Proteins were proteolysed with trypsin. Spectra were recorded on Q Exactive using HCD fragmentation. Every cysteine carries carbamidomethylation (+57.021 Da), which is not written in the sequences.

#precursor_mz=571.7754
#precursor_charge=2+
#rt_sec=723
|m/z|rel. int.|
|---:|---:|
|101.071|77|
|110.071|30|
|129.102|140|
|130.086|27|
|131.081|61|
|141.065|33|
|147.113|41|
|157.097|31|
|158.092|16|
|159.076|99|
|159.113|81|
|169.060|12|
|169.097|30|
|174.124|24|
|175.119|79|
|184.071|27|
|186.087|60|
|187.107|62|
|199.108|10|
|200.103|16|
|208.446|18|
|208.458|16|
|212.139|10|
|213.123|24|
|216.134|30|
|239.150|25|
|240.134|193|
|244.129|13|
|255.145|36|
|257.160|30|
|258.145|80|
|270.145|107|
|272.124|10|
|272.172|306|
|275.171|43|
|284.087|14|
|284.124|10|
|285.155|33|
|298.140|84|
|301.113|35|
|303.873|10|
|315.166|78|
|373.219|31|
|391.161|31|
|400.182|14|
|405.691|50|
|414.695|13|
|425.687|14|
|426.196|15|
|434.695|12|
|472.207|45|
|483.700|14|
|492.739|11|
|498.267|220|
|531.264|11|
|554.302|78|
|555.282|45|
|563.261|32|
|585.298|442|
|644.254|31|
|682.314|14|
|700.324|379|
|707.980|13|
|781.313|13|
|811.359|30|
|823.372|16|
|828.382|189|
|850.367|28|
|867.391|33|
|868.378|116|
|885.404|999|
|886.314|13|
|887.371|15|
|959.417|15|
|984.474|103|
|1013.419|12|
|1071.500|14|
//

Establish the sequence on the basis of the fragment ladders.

With m/z 571.7754 and charge 2+, the precursor has a neutral mass of 1141.536 Da.

The y series is read from the C-terminus and starts from water plus a proton (19.018):
y1 175.119: +156.101 = R
y2 272.172: +97.053 = P
y4 498.267: +226.095 = possibly E + P (order not shown)
y5 585.298: +87.031 = S
y6 700.324: +115.026 = D
y7 828.382: +128.058 = Q
y8 885.404: +57.022 = G
y9 984.474: +99.070 = V
y10 1071.500: +87.026 = S
From the last y ion up to MH+: 71.04 = A

Stepping through the b ions from the N-terminus, beginning from a proton (1.007):
b2 159.076: +158.069 = possibly A + S, or G + T (order not shown)
b3 258.145: +99.069 = V
b4 315.166: +57.021 = G

These singly charged ions give only part of the sequence: ASVGQDS<gap 226.095>PR.

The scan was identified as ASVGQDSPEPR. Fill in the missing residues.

PE accounts for the 226.095 gap (calc. 226.095).
The peptide's calculated mass is 1141.536 Da.

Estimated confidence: confident, 99%
Annotation:
101.071,Q immonium
129.102,int. VG-CO
131.081,a2
141.065,b2-H2O
157.097,int. VG
158.092,y1-NH3
159.076,b2
159.113,int. SV-CO
169.097,int. SV-H2O
175.119,y1
186.087,int. GQ
187.107,int. SV
240.134,b3-H2O
244.129,int. SVG
255.145,y2-NH3
258.145,b3
272.172,y2
285.155,int. VGQ
301.113,int. GQD
315.166,b4
400.182,int. VGQD
405.691,y7-H2O²⁺
414.695,y7²⁺
426.196,b5-NH3
434.695,y8-NH3²⁺
492.739,y9²⁺
498.267,y4
563.261,prec-NH3²⁺
585.298,y5
682.314,y6-H2O
700.324,y6
811.359,y7-NH3
828.382,y7
867.391,y8-H2O
868.378,y8-NH3
885.404,y8
984.474,y9
1071.500,y10